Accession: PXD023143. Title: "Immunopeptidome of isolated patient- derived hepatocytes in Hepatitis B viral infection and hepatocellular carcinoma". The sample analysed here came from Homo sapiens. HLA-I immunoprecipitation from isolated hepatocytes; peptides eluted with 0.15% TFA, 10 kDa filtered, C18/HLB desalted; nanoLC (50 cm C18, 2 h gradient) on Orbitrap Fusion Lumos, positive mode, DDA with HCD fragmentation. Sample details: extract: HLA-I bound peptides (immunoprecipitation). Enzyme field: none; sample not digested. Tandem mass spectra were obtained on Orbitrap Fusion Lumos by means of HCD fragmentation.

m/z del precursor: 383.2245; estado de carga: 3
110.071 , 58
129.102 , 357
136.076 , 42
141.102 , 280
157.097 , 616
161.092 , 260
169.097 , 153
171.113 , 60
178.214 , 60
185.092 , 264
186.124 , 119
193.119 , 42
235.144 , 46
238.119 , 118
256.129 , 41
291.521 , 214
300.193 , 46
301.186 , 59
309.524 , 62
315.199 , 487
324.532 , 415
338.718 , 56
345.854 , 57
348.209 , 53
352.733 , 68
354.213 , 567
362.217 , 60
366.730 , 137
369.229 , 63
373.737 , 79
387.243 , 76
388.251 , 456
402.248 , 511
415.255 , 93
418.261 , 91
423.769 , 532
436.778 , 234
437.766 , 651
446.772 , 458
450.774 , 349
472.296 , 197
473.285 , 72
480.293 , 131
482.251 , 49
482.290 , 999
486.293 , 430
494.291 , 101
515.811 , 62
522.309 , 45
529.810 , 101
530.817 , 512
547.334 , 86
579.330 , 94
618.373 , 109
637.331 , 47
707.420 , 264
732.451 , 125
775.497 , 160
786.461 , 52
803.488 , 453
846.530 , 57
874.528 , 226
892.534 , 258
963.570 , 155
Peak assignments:
y(2) +AA	161.092
y(5) +RYV	579.330
y(6) +K	707.420
y(6)(2+)	354.213
y(7)(2+) +K	418.261
y(8) +G	892.534
y(8)(2+)	446.772
y(9) +A	963.570
y(9)(2+)	482.290
y(10)(2+) +P	530.817
b(2) +SP	185.092
b(3) +A	256.129
b(9)(2+)	494.291
b(10)(2+) +A	529.810
y(10)-NH3(2+)	522.309
b(3)-H2O	238.119
a(2)	157.097
KRYV internal	547.334
imm Y	136.076
Putative peptide: SPAGKKRYVAA
Chance of being right: 0.99
Modified residues: none
Molecular formula: C51H86N16O14
Calculated mass: 1146.6509 Da
Precursor mass error: +0.6 ppm
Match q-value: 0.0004
Organism: Homo sapiens
Order not fixed by the main ion series: R7-V9